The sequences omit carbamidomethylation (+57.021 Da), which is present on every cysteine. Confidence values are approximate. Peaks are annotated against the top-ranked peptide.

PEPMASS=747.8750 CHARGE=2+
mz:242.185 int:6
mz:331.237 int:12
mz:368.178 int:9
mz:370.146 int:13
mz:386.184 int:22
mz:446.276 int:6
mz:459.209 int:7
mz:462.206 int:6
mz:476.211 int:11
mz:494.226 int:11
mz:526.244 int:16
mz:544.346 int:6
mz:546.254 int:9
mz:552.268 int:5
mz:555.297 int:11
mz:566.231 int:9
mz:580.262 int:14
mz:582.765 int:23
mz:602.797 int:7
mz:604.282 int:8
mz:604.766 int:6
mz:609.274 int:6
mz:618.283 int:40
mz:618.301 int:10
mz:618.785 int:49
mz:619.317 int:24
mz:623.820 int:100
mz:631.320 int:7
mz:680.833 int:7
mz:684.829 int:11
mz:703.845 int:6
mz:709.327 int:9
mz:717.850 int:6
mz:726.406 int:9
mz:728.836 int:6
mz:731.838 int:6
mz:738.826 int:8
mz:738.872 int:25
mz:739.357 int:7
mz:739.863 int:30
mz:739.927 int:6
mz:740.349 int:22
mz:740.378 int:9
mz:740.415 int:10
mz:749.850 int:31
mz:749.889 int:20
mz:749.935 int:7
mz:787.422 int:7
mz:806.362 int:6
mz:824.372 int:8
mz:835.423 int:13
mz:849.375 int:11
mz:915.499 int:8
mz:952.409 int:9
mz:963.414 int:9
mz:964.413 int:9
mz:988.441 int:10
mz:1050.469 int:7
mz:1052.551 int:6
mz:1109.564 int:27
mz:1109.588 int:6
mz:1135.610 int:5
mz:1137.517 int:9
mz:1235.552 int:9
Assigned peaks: 331.237 -> y3, 544.346 -> y5, 787.422 -> y7, 915.499 -> y8, 1052.551 -> y9, 1109.564 -> y10, 555.297 -> y10++, 623.820 -> y11++, 386.184 -> b3, 580.262 -> b5, 476.211 -> b8++, 1050.469 -> b9, 582.765 -> b10++, 1235.552 -> b11, 618.283 -> b11++, 242.185 -> y2-H2O, 368.178 -> b3-H2O, 609.274 -> b11-H2O++, 552.268 -> a5, 738.872 -> prec-H2O++, 739.357 -> prec-NH3++, 618.785 -> b11++ isotope
Proposed peptide: TFHGHQNEVNAIK (very strong, 99%)
Modifications: none
Mass error: -1.4 ppm
Cleavages seen: 9 of 12
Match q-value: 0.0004
Precursor neutral mass: 1493.735 Da

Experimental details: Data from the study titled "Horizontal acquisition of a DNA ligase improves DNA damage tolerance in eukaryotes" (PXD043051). The sample was taken from Adineta vaga. The sample: material: whole animal soluble protein extract. Enzymatic digestion was performed using trypsin. The instrument used was timsTOF Pro.